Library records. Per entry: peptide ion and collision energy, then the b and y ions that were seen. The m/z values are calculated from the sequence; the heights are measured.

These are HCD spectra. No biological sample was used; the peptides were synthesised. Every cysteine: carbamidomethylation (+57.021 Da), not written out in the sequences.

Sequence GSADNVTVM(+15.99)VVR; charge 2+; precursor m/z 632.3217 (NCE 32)
145.061 80 b2
175.119 130 y1
216.098 40 b3
274.187 80 y2
331.125 80 b4
373.256 70 y3
445.168 40 b5
520.291 190 y4
544.236 70 b6
619.360 230 y5
720.407 999 y6
819.476 210 y7
933.519 140 y8
1048.546 100 y9
1119.583 20 y10

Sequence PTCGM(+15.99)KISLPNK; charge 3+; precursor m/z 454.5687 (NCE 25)
147.113 204 y1
199.108 182 b2
261.156 34 y2
336.208 45 y6^2
346.149 79 b6^2
358.208 511 y3
359.138 23 b3
400.255 34 y7^2
402.691 272 b7^2
416.160 34 b4
446.207 79 b8^2
471.293 148 y4
502.284 148 y9^2
502.749 102 b9^2
551.275 23 b10^2
558.325 829 y5
563.195 91 b5
582.299 624 y10^2
608.297 91 b11^2
632.823 999 y11^2
671.409 227 y6
691.290 227 b6
799.504 34 y7
1003.560 23 y9
1004.490 34 b9

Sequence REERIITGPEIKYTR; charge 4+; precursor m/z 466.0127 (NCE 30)
175.119 80 y1
220.119 20 y3^2
276.167 100 y2
284.166 200 y4^2
286.151 110 b2
340.708 470 y5^2
394.547 10 b10^3
415.194 10 b3
439.230 709 y3
449.759 20 b7^2
453.756 30 y7^2
478.270 460 b8^2
482.267 20 y8^2
482.952 10 y12^3
525.967 40 y13^3
526.796 50 b9^2
529.295 20 b13^3
532.790 40 y9^2
567.325 280 y4
591.317 999 b10^2
647.859 150 b11^2
680.409 40 y5
711.907 20 b12^2
809.452 10 y6